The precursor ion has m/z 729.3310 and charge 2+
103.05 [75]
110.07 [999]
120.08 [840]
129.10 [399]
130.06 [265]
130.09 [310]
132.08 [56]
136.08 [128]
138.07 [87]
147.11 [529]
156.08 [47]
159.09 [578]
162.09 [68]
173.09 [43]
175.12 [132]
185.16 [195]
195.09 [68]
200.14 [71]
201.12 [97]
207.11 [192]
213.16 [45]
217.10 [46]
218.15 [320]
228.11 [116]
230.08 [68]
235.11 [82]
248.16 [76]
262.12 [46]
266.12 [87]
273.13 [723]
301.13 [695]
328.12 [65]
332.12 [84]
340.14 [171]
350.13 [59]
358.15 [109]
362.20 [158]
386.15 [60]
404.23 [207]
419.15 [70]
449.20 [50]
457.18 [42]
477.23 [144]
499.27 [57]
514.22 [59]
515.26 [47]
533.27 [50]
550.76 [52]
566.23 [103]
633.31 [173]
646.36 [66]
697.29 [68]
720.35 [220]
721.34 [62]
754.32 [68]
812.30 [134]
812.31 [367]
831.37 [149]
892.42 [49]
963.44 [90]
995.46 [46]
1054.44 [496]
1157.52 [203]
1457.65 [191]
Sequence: HYGHAMDIEWAK
Estimated confidence: 90%
Calculated mass: 1456.6558 Da | Precursor mass error: -5.7 ppm
Labelled peaks:
imm. H: 110.07
y1-18: 129.10
y1-17: 130.09
imm. Y: 136.08
y1: 147.11
imm. W: 159.09
int. GH: 195.09
y2-18: 200.14
y2-17: 201.12
y2: 218.15
int. GHA: 266.12
a2: 273.13
b2: 301.13
b3-18: 340.14
b3: 358.15
y3: 404.23
y4-18: 515.26
y4: 533.27
y9(2+): 550.76
y5: 646.36
b6: 697.29
b7: 812.31
y7: 892.42
b9: 1054.44

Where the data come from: The proteins underwent trypsin digestion. Acquisition instrument: Q Exactive. The peak lists were processed by MaxQuant, which moves fragments of known charge to their 1+ m/z.